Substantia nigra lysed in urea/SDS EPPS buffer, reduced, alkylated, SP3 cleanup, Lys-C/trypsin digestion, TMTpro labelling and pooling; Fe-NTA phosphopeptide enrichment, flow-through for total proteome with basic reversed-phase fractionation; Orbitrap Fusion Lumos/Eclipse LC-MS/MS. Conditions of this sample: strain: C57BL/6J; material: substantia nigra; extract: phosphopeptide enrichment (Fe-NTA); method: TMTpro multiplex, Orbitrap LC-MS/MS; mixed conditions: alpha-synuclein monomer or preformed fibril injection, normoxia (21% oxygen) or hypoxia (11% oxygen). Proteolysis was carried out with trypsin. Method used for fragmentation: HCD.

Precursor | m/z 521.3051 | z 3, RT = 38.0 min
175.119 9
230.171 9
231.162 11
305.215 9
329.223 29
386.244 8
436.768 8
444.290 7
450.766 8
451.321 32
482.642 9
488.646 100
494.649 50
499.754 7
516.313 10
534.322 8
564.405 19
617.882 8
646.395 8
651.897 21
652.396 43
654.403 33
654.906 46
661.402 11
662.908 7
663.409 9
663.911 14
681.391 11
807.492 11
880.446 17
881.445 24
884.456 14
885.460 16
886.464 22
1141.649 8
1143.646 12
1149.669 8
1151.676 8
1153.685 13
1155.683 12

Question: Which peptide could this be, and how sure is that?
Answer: [+304.2071]-RLT[+79.9663]NELK[+304.2071]
Confidence in the match: 0.99
Competing matches: nothing close

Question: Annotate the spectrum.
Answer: 231.162: b1^2+, 305.215: cleaved tag, 329.223: b3-H3PO4^2+, 386.244: b4-H3PO4^2+, 450.766: b5-H3PO4^2+, 451.321: y1, 488.646: prec-H3PO4^3+, 499.754: b5^2+, 564.405: y2, 807.492: y4

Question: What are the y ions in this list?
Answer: y1, y2 and y4.

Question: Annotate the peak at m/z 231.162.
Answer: For m/z 231.162, the assignment is b1^2+: the first residue (R), charge 2+.

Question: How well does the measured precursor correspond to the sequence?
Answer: Calculated m/z: 521.3035; error: +3.1 ppm.

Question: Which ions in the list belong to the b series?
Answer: b1 and b5.